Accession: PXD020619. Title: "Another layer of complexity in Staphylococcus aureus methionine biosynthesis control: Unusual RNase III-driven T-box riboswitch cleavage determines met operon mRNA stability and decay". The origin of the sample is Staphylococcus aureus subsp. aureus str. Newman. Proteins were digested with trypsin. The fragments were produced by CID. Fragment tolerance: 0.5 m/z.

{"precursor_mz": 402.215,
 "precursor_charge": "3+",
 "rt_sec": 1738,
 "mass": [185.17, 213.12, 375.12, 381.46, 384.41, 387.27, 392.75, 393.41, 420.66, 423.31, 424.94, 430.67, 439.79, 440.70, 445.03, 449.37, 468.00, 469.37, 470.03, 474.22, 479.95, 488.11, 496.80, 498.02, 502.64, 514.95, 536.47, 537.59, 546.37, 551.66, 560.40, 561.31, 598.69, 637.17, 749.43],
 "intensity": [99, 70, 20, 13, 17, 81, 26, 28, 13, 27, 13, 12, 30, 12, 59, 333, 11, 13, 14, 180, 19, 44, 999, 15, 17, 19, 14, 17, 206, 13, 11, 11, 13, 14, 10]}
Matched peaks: y1 (185.17), b2 (213.12), y6^2 (375.12), y7^2 (439.79), y8^2 (496.80), y9^2 (546.37)
Best match: IVNEVDHVNR[+10.0083] (secure, 99%)
PTMs: a heavy SILAC label on R10 | Elemental formula: C44[13C]6H83N13[15N]4O17 | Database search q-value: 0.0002 | Measured neutral mass: 1203.623 Da | Residues whose order the peaks leave open: V5-N9